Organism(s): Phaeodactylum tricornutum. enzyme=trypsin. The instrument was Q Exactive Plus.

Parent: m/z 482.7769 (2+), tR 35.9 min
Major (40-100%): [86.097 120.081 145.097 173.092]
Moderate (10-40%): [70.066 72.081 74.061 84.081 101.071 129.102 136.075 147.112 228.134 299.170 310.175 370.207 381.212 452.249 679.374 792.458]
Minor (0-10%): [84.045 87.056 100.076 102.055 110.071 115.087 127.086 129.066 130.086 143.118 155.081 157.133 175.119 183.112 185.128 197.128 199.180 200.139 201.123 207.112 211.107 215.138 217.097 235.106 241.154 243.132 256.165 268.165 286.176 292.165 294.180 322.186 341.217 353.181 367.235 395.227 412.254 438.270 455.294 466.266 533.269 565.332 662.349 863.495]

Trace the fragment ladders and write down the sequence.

From precursor m/z 482.7769 and charge 2+, the neutral mass comes to 963.539 Da.

y ions in order from the C-terminus, measured from water plus a proton (19.018):
y1 147.112: +128.094 = K
y2 310.175: +163.063 = Y
y3 381.212: +71.037 = A
y4 452.249: +71.037 = A
y5 565.332: +113.083 = L/I
y6 679.374: +114.042 = N
y7 792.458: +113.084 = L/I
y8 863.495: +71.037 = A
Remainder from the last y ion to MH+: 101.05 = T

Start at 1.007 (a proton) and follow the b series from the N-terminus:
b2 173.092: +172.085 = perhaps A + T (order unknown)
b3 286.176: +113.084 = L/I

Record: peptide TALNLAAYK, matched; mass 963.539 Da, calculated. The ladders do not distinguish L from I.

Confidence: 99%
Fragment assignments:
- 86.097: imm L/I
- 145.097: a2
- 173.092: b2
- 74.061: a1
- 228.134: internal-LN
- 129.102: y1-H2O
- 147.112: y1
- 136.075: imm Y
- 310.175: y2
- 792.458: y7
- 679.374: y6
- 84.081: imm K-NH3
- 381.212: y3
- 452.249: y4
- 299.170: internal-ALN
- 370.207: internal-NLAA
- 565.332: y5
- 157.133: internal-AL-CO
- 130.086: y1-NH3
- 341.217: internal-LNL
- 200.139: internal-LN-CO
- 185.128: internal-AL
- 412.254: internal-ALNL
- 207.112: internal-AY-CO
- 256.165: internal-LAA
- 235.106: internal-AY
- 87.056: imm N
- 662.349: y6-NH3
- 863.495: y8
- 292.165: y2-H2O
- 268.165: b3-H2O
- 155.081: b2-H2O
- 286.176: b3